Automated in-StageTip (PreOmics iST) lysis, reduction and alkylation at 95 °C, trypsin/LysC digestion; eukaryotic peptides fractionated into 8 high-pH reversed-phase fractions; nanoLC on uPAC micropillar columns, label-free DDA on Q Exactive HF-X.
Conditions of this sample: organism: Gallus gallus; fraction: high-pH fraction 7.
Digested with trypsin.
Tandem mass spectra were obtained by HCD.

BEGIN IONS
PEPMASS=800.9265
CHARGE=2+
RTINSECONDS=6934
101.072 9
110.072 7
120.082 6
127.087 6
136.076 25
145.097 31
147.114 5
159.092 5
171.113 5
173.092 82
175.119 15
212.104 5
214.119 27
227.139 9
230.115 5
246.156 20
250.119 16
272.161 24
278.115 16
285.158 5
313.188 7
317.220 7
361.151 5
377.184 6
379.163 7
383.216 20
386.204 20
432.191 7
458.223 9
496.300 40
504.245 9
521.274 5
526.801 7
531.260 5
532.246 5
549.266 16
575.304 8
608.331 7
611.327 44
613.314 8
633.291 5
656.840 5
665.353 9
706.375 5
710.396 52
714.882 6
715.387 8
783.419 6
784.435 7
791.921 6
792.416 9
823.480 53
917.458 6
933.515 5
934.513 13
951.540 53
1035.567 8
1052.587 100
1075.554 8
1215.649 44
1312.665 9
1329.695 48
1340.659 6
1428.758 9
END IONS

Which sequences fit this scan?
TAVNYTQLVDLHAR
ID confidence: 99%

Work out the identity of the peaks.
101.072: Q immonium
110.072: H immonium
136.076: Y immonium
145.097: a2+
171.113: int AV
173.092: b2+
175.119: y1+
212.104: int TQ-H2O
214.119: int VN
230.115: int TQ
246.156: y2+
250.119: int NY-CO
272.161: b3+
278.115: int NY
285.158: int AVN
361.151: int NYT-H2O
377.184: int VNY
379.163: int NYT
383.216: y3+
386.204: b4+
496.300: y4+
521.274: a5+
526.801: y9++
531.260: b5-H2O+
532.246: b5-NH3+
549.266: b5+
608.331: y10++
611.327: y5+
633.291: b6-NH3+
656.840: y11-NH3++
665.353: y11++
706.375: y12-NH3++
710.396: y6+
714.882: y12++
715.387: y12++ iso1
791.921: p-H2O++
792.416: p-NH3++
823.480: y7+
934.513: y8-NH3+
951.540: y8+
1035.567: y9-NH3+
1052.587: y9+
1215.649: y10+
1312.665: y11-NH3+
1329.695: y11+
1428.758: y12+